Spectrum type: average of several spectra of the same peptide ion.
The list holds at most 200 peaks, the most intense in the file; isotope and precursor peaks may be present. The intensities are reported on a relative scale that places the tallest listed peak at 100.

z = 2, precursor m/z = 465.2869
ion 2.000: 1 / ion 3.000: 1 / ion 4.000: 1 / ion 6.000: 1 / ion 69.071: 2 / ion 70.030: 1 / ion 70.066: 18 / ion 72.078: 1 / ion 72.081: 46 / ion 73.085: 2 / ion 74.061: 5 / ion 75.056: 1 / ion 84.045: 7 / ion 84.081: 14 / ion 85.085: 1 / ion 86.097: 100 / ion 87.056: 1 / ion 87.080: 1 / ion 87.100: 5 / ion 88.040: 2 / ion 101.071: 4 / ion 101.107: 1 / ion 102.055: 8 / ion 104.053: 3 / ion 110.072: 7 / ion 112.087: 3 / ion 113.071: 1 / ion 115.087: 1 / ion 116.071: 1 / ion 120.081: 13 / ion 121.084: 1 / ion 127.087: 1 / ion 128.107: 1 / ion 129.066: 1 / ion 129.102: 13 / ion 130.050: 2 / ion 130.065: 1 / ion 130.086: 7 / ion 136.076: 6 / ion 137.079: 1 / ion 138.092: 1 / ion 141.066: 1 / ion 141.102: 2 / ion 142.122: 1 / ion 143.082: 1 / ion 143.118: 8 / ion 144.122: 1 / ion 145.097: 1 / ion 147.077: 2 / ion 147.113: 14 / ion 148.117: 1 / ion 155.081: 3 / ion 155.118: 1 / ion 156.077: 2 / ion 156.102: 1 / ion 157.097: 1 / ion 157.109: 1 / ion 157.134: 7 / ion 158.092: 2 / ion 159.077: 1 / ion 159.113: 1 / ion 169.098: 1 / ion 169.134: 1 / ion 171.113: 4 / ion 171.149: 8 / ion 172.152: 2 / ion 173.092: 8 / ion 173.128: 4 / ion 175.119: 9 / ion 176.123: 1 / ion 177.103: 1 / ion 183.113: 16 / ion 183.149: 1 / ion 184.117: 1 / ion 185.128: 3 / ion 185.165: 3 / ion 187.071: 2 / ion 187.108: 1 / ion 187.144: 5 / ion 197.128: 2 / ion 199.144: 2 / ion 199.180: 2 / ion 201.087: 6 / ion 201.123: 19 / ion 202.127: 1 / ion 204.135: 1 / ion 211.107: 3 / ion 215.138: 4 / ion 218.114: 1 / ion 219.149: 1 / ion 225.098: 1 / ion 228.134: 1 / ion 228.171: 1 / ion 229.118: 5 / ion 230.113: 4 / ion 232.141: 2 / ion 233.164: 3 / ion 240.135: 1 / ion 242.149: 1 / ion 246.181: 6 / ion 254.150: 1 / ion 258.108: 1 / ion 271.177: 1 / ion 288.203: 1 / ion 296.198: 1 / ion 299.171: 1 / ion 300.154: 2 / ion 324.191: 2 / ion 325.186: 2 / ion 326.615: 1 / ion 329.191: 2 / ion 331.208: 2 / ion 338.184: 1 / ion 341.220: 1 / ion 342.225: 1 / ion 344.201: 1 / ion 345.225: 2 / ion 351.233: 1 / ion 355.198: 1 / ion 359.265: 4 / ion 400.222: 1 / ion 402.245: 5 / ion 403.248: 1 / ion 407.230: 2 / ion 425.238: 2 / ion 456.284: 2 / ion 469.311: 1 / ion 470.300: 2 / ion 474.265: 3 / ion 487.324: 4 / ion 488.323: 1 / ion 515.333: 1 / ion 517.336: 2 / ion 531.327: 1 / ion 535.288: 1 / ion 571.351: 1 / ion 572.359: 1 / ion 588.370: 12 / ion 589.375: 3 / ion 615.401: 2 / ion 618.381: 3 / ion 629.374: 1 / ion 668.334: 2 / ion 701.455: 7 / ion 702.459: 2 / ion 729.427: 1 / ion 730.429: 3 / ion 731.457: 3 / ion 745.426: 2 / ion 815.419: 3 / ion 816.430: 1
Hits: {"EVLTQLVK": "99%"}
PTMs: none; Calculated mass: 928.5593 Da; Explained intensity: 56%
Ion assignments:
147.113 y1
246.181 y2
359.265 y3
487.324 y4
588.370 y5
701.455 y6
351.233 y6(2+)
229.118 b2
129.102 y1-H2O
130.086 y1-NH3
228.171 y2-H2O
469.311 y4-H2O
470.300 y4-NH3
211.107 b2-H2O
324.191 b3-H2O
425.238 b4-H2O
102.055 a1
201.123 a2
456.284 prec-H2O(2+)
187.144 int LT-CO
197.128 int LT-H2O
215.138 int LT
230.113 int TQ
242.149 int QL
341.220 int QLV
72.081 V immonium
74.061 T immonium
84.045 E-H2O immonium
84.081 K-NH3 immonium
86.097 L/I immonium
101.071 Q immonium
101.107 K immonium
73.085 V immonium+i
85.085 K-NH3 immonium+i
87.100 L/I immonium+i
148.117 y1+i
202.127 a2+i
488.323 y4+i
589.375 y5+i
702.459 y6+i

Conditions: This one is from Escherichia coli. Method used for fragmentation: HCD.